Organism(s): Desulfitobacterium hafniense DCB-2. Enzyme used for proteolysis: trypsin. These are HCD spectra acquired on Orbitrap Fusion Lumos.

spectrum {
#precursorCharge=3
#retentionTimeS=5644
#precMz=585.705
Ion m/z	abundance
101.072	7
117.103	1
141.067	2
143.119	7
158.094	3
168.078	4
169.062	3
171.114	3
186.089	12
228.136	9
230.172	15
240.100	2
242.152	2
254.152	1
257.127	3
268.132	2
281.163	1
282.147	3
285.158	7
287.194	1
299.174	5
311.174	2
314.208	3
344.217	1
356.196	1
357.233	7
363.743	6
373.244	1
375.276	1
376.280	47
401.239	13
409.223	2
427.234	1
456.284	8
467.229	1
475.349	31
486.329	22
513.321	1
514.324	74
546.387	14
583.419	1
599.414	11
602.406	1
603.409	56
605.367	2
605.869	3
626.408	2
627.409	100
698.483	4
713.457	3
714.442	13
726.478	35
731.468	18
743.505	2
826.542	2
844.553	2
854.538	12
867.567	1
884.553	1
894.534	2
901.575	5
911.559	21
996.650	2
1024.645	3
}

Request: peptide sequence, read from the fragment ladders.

Taking the precursor at m/z 585.705 with its charge of 3+, we get a neutral mass of 1754.093 Da.

y-ion series, C-terminus onward, starting at 19.018 (water plus a proton):
y1 376.280: +357.262 = K(+229.16)
y2 475.349: +99.069 = V
y3 546.387: +71.038 = A
y4 603.409: +57.022 = G
y5 731.468: +128.059 = Q
y6 844.553: +113.085 = L/I
y7 901.575: +57.022 = G
MH+ - last y ion: 853.53 = a stretch of undetermined residues

b ladder, starting at 1.007 for a proton, read from the N-terminus:
b1 287.194: +286.187 = G with the terminal +229.16
b2 344.217: +57.023 = G
b3 401.239: +57.022 = G
b4 514.324: +113.085 = L/I
b5 627.409: +113.085 = L/I
b6 726.478: +99.069 = V
b7 854.538: +128.060 = Q
b8 911.559: +57.021 = G
b9 1024.645: +113.086 = L/I

Record: peptide (tmt)-GGGIIVQGLQGAVK(tmt), matched; mass 1754.082 Da, calculated. The ladders do not distinguish L from I.

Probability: 99%
Annotation: 627.41 is b5, 514.32 is b4, 603.41 is y4, 376.28 is y1, 726.48 is b6, 475.35 is y2, 486.33 is a4, 911.56 is b8, 731.47 is y5, 230.17 is whole tag, 546.39 is y3, 714.44 is y5-NH3, 401.24 is b3, 854.54 is b7, 186.09 is QG internal, 599.41 is a5, 228.14 is VQ internal, 143.12 is GI-CO internal, 101.07 is Imm-Q, 285.16 is VQG internal, 901.58 is y7, 299.17 is QGL internal, 698.48 is a6, 158.09 is QG-CO internal, 257.13 is QGA internal, 1024.65 is b9, 171.11 is GI internal, 242.15 is LQ internal, 826.54 is a7, 844.55 is y6, 894.53 is b8-NH3, 996.65 is a9, 356.20 is GLQG internal, 344.22 is b2, 373.24 is a3, 884.55 is y7-NH3, 427.23 is QGLQ internal, 287.19 is b1